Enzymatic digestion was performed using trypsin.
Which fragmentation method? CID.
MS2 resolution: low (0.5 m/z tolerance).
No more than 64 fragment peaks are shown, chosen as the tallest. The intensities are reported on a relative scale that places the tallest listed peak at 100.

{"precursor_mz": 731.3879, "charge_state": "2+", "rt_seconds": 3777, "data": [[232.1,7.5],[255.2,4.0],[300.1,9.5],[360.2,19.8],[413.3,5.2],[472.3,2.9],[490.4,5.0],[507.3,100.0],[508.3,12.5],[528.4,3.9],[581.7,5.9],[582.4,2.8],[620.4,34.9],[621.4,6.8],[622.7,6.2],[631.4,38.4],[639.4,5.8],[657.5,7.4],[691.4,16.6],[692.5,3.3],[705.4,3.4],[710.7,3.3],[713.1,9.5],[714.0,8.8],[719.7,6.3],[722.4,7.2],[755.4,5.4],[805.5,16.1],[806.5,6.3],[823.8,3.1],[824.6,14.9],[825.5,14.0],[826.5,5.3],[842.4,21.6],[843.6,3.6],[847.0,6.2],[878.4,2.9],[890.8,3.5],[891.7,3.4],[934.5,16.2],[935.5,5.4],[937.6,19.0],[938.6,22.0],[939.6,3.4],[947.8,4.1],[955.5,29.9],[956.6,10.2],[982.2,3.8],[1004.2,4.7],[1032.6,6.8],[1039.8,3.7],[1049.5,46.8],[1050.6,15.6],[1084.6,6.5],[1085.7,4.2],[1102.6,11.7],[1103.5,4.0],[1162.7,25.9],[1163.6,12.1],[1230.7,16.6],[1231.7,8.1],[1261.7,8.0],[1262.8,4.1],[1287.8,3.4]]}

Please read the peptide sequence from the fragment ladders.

At charge 2+, a precursor m/z of 731.3879 gives a neutral mass of 1460.761 Da.

Beginning at water plus a proton (19.018), read the y ions from the C-terminus:
y2 232.1: +213.1 = a gap that fits G + R, or N + V (order open)
y3 360.2: +128.1 = K/Q
y4 507.3: +147.1 = F
y5 620.4: +113.1 = L/I
y6 691.4: +71.0 = A
y7 805.5: +114.1 = N
y8 934.5: +129.0 = E
y9 1049.5: +115.0 = D
y10 1162.7: +113.2 = L/I
y11 1261.7: +99.0 = V
From: last y ion; to: whole peptide (MH+); difference: 200.1 = a gap that fits A + E, or C + P, or L/I + S, or T + V (order open)

b ladder from the N-terminus, baseline proton = 1.007:
b? 413.3: +412.3 = a gap, not read here
b? 528.4: +115.1 = D
b? 657.5: +129.1 = E
b? 842.4: +184.9 = a gap that fits A + N, or G + K/Q (order open)
b? 955.5: +113.1 = L/I
b? 1102.6: +147.1 = F
b? 1230.7: +128.1 = K/Q
b? 1287.8: +57.1 = G
Mass difference, last b ion to MH+ minus H2O: 156.0 = R

So far the sequence reads {200.1}VLDENALF(K/Q)GR, with masses in place of the unread parts. Any L could be I.

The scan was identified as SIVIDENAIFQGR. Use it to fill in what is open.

200.1 = SI (calculated 200.116)
Peptide mass: 1460.762 Da (calculated).

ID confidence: high, 99%
Identified fragments:
* 507.3 = y4
* 1049.5 = y9
* 631.4 = y11 2+
* 620.4 = y5
* 955.5 = b9
* 1162.7 = y10
* 938.6 = b9-NH3
* 842.4 = b8
* 360.2 = y3
* 937.6 = b9-H2O
* 1230.7 = b11
* 691.4 = y6
* 934.5 = y8
* 805.5 = y7
* 1050.6 = y9 13C
* 824.6 = b8-H2O
* 508.3 = y4 13C
* 1163.6 = y10 13C
* 1102.6 = b10
* 956.6 = b9 13C
* 1231.7 = b11 13C
* 1261.7 = y11
* 232.1 = y2
* 657.5 = b6
* 722.4 = prec-H2O 2+
* 621.4 = y5 13C
* 1084.6 = b10-H2O
* 806.5 = y7 13C
* 639.4 = b6-H2O
* 935.5 = y8 13C
* 413.3 = b4
* 1262.8 = y11 13C
* 1103.5 = b10 13C
* 528.4 = b5
* 843.6 = b8 13C
* 1287.8 = b12
* 939.6 = b9-NH3 13C
* 692.5 = y6 13C